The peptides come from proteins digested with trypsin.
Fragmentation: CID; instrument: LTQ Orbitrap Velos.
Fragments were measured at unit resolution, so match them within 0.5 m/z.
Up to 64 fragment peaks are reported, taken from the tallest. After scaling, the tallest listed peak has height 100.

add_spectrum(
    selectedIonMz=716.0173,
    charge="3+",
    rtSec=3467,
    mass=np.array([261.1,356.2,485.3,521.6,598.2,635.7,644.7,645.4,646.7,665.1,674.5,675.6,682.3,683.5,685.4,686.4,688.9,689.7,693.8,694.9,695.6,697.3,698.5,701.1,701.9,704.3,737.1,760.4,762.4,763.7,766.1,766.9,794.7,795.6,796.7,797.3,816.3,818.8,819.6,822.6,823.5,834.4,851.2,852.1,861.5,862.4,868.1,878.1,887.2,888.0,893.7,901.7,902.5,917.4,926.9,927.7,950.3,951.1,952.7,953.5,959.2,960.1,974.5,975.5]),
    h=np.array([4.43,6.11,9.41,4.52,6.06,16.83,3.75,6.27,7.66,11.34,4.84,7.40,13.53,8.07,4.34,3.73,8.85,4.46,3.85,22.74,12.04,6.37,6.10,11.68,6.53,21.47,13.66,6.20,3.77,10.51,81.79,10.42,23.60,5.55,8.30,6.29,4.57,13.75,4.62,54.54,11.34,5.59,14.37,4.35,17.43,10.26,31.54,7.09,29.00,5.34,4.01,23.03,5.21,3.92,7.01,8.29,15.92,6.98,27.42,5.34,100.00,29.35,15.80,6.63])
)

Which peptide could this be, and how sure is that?
TKDTLDALNSILTDM[+15.9949]HEGR
Match confidence: very strong, 99%

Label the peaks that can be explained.
959.2: y17²⁺ | 794.7: y14²⁺ | 901.7: y16²⁺ | 861.5: y7 | 974.5: y8 | 851.2: y15²⁺ | 737.1: y13²⁺ | 862.4: y7+i | 975.5: y8+i | 760.4: y6 | 674.5: b6

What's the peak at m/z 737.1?
For m/z 737.1, the assignment is y13²⁺: the last 13 residues (ALNSILTDMHEGR), charge 2+.

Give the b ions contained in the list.
b6.

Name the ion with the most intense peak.
m/z 959.2 corresponds to y17²⁺, i.e. the last 17 residues (DTLDALNSILTDMHEGR), charge 2+.

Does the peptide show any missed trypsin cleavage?
Yes, 1: after K2.